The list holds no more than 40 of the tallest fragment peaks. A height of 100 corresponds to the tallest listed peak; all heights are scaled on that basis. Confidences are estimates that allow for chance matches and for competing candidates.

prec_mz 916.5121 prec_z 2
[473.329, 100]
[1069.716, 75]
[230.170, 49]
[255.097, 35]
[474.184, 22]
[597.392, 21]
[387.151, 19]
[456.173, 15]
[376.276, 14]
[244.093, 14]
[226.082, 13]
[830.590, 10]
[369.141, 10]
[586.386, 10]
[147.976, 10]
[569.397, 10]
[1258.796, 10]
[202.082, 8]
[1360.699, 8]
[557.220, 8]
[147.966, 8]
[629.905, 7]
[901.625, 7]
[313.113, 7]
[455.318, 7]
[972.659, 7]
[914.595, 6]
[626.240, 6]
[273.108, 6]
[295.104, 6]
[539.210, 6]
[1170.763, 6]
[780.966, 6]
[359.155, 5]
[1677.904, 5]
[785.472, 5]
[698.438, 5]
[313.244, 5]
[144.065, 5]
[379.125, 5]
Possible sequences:
1) (ac)-TENSTSTPAAK(tmt)PK(tmt) | secure
Molecular formula: C73[13C]8H136N18[15N]2O27
Monoisotopic mass: 1831.0093 Da
Error: +0.2 ppm
Intensity explained: 79%
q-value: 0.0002
Protein match: Histone H1.0 (H1-0, A0A8C0QLP7)
Order not fixed by the main ion series: T5-S6
Labelled peaks: 144.065 is b1, 202.082 is internal NS, 226.082 is internal EN-18, 230.170 is cleaved tag, 244.093 is internal EN, 255.097 is b2-18, 273.108 is b2, 359.155 is a3, 369.141 is b3-18, 376.276 is y1, 387.151 is b3, 455.318 is y2-18, 456.173 is b4-18, 473.329 is y2, 474.184 is b4, 557.220 is b5-18, 597.392 is internal PAAK(tmt), 830.590 is y3, 901.625 is y4, 972.659 is y5, 1069.716 is y6, 1170.763 is y7

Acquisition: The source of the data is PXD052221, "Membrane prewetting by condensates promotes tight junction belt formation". The sample was sourced from Canis lupus familiaris. Sample conditions: strain: MDCK-II. The enzyme used for digestion was trypsin. MS used: Orbitrap Fusion Lumos.